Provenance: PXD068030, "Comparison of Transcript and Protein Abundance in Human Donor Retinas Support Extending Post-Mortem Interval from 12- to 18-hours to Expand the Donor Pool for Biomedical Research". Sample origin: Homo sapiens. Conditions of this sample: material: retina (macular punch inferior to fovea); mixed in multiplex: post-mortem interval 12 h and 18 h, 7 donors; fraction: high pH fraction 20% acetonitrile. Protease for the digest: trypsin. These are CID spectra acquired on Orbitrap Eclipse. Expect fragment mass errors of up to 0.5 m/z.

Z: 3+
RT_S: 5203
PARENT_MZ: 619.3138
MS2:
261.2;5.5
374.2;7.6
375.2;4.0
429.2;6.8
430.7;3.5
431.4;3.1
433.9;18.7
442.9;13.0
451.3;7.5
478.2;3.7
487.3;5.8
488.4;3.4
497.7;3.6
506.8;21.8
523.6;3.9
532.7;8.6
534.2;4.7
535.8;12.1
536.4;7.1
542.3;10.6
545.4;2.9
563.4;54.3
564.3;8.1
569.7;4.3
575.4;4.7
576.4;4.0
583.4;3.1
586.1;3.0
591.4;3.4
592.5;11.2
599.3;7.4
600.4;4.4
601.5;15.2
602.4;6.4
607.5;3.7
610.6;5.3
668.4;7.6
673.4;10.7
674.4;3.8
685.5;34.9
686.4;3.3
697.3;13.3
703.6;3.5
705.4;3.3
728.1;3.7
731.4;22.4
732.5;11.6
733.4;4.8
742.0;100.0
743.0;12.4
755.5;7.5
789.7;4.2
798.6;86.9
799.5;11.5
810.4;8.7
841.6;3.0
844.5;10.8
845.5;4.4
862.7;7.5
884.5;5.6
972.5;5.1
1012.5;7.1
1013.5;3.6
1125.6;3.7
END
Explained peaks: 261.2 [y2] | 374.2 [y3] | 442.9 [b5++] | 487.3 [y4] | 506.8 [b6++] | 563.4 [b7++] | 599.3 [y5-NH3] | 668.4 [b3] | 685.5 [b9++] | 731.4 [y6] | 732.5 [y6 isotope] | 742.0 [b10++] | 755.5 [b4] | 798.6 [b11++] | 844.5 [y7] | 845.5 [y7 isotope] | 884.5 [b5] | 972.5 [y8] | 1012.5 [b6] | 1013.5 [b6 isotope] | 1125.6 [b7]
Call: [TMTpro]-DFTSEQIDEILQN 90%
Calculated monoisotopic mass: 1854.9172 Da | Share of listed intensity explained: 61% | Backbone bonds with an ion: 8 of 12 | Protein: Sodium/potassium-transporting ATPase subunit alpha-3 (ATP1A3, P13637)